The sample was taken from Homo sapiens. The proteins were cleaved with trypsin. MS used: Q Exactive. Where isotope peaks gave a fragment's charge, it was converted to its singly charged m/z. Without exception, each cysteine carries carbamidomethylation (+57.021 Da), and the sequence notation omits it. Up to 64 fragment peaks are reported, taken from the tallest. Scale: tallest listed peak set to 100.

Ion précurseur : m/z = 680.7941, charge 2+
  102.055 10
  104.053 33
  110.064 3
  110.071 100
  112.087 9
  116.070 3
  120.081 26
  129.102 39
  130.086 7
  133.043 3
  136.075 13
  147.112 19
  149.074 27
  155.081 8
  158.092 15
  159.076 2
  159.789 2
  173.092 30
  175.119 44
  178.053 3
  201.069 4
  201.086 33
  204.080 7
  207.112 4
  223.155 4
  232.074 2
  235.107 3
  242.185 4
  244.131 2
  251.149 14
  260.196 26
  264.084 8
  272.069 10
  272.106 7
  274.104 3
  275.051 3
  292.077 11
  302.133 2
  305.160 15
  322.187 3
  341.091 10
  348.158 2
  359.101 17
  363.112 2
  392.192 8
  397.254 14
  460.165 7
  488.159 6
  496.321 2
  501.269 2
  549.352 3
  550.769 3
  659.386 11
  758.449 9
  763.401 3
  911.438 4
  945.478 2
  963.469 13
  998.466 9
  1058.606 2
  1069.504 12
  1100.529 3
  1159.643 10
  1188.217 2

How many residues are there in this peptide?
The peptide is 11 residues long.

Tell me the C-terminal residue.
It is arginine (R).

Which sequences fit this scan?
MCASSCDFVKR 0.99

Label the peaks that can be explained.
{"y1": 175.12, "imm M": 104.05, "imm F": 120.08, "y1-NH3": 158.09, "y9": 1069.50, "b2": 292.08, "imm R-NH3": 112.09, "y8": 998.47, "a2": 264.08, "y7": 911.44, "imm C(cam)": 133.04, "y4": 549.35, "b3": 363.11}

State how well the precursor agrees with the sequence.
theoretical_mz=680.7940; error=+0.2 ppm.

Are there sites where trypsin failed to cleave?
1, namely after K10.